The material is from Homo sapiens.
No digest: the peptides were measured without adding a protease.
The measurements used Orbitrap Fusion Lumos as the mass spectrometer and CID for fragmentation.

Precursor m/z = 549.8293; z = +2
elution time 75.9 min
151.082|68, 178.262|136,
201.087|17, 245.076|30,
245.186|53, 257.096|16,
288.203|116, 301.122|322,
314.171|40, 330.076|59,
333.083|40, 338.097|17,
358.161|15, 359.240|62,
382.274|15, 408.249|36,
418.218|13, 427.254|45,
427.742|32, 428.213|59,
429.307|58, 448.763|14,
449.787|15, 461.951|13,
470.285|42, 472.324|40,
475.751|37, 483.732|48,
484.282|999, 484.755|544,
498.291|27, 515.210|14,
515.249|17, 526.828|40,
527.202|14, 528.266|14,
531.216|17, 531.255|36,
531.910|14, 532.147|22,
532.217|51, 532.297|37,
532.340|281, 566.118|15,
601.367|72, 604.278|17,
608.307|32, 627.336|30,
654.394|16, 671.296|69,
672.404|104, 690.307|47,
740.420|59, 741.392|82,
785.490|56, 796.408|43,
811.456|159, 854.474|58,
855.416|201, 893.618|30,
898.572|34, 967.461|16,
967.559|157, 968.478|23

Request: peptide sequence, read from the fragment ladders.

The 2+ precursor at m/z 549.8293 corresponds to a neutral mass of 1097.644 Da.

y ladder, starting at 19.018 for water plus a proton, read from the C-terminus:
y2 288.203: +269.185 = possibly L/I + R
y3 359.240: +71.037 = A
y4 472.324: +113.084 = L/I
y5 601.367: +129.043 = E
y6 672.404: +71.037 = A
y7 785.490: +113.086 = L/I
y8 898.572: +113.082 = L/I
What is left from the last y ion to MH+: 200.08 = possibly A + E, or C + P

b ions read from the N-terminal end; the starting point is a proton (1.007):
b2 201.087: +200.080 = possibly A + E, or C + P
b3 314.171: +113.084 = L/I
b4 427.254: +113.083 = L/I
b5 498.291: +71.037 = A
b6 627.336: +129.045 = E
b7 740.420: +113.084 = L/I
b8 811.456: +71.036 = A
b9 967.559: +156.103 = R
How far from the last b ion to MH+ minus water? 113.08 = L/I

Putting the steps together: [200.080]LLAELARL. This is not a full sequence. L is written for L/I.

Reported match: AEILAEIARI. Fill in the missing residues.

AE weighs 200.080, for the gap of 200.080.
Whole peptide: calculated 1097.644 Da, measured 1097.644.

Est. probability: 0.99
Peak annotations: b2 (201.087), y2 (288.203), b3 (314.171), y3 (359.240), b4 (427.254), y8^2+ (449.787), y4 (472.324), b9^2+ (484.282), b5 (498.291), y5 (601.367), b6 (627.336), y6-18 (654.394), y6 (672.404), b7 (740.420), y7 (785.490), b8 (811.456), y8 (898.572), b9 (967.559)